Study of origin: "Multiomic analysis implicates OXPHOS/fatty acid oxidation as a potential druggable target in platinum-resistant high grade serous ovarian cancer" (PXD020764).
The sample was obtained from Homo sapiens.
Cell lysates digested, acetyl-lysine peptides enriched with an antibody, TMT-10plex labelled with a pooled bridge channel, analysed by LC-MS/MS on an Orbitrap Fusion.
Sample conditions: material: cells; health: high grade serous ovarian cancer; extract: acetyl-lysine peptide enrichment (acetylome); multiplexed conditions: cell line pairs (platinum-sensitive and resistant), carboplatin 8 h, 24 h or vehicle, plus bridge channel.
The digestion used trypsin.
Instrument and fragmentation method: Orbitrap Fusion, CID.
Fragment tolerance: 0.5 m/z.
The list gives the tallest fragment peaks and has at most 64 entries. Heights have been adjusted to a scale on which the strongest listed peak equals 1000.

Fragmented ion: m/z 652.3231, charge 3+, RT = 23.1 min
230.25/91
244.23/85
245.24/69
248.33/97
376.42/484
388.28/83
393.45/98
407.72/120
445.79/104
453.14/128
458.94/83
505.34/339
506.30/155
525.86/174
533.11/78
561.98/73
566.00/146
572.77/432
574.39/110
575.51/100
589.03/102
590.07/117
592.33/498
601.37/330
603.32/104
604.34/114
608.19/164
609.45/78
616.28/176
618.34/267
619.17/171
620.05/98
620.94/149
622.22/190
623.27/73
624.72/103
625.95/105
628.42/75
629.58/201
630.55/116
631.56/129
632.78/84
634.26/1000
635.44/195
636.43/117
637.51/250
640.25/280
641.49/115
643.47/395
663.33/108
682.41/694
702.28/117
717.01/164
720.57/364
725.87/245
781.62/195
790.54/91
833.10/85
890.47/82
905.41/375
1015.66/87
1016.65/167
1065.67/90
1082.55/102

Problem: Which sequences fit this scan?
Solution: [TMT6plex]-C[Carbamidomethyl]AQGC[Carbamidomethyl]VC[Carbamidomethyl]K[Acetyl]GASEK[TMT6plex] (prob. 99%)

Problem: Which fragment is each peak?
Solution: 376.42 is y1 +K[TMT6plex], 505.34 is y2 +E, 592.33 is y3 +S, 663.33 is y4 +A, 720.57 is y5 +G, 890.47 is y6 +K[Acetyl], 445.79 is y6(2+), 525.86 is y7(2+) +C[Carbamidomethyl], 905.41 is b6, 453.14 is b6(2+), 533.11 is b7(2+) +C[Carbamidomethyl], 682.41 is b10(2+) +K[Acetyl]GA, 725.87 is b11(2+) +S, 790.54 is b12(2+) +E, 574.39 is y3-H2O, 628.42 is b4-H2O, 609.45 is b8-H2O(2+), 717.01 is b11-H2O(2+), 618.34 is b8(2+) or a4, 506.30 is y2 13C